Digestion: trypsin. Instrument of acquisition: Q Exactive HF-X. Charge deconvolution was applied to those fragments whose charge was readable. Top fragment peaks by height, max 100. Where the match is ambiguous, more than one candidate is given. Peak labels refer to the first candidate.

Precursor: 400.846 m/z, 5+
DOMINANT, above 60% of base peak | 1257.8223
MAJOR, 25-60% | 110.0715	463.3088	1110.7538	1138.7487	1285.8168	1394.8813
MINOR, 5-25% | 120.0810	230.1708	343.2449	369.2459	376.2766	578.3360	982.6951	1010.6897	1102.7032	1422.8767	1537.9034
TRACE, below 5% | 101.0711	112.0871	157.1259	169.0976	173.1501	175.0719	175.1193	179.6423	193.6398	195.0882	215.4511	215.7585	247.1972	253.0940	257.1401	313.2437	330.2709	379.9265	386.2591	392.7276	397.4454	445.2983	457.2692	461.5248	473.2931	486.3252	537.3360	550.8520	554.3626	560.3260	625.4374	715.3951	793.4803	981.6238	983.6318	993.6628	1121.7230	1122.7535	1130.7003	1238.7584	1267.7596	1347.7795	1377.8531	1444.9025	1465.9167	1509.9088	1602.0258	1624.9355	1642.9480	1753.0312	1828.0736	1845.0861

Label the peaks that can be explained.
376.2766 y1 +K[+229.1629] | 463.3088 y2 +S | 578.3360 y3 +D | 715.3951 y4 +H | 1347.7795 y7 +K[+229.1629]QF | 193.6398 b1²⁺ +[+229.1629]-R | 554.3626 b3 +PA | 1010.6897 b5 +VK[+229.1629] | 1138.7487 b6 +Q | 1285.8168 b7 +F | 1422.8767 b8 +H | 1537.9034 b9 +D | 1624.9355 b10 +S | 445.2983 y2-H2O | 560.3260 y3-H2O | 537.3360 b3-NH3 | 993.6628 b5-NH3 | 1121.7230 b6-NH3 | 982.6951 a5 | 1110.7538 a6 | 1257.8223 a7 | 1394.8813 a8 | 1509.9088 a9 | 397.4454 precursor-NH3⁵⁺ | 169.0976 internal-PA | 253.0940 internal-HD | 486.3252 internal-K[+229.1629]Q | 101.0711 imm Q | 110.0715 imm H | 112.0871 imm R-NH3 | 120.0810 imm F | 230.1708 tag ion

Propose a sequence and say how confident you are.
[+229.1629]-RPAVK[+229.1629]QFHDSK[+229.1629] (confident)

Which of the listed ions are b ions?
b1, b3, b5, b6, b7, b8, b9 and b10.

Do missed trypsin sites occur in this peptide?
1 left uncut: after K5.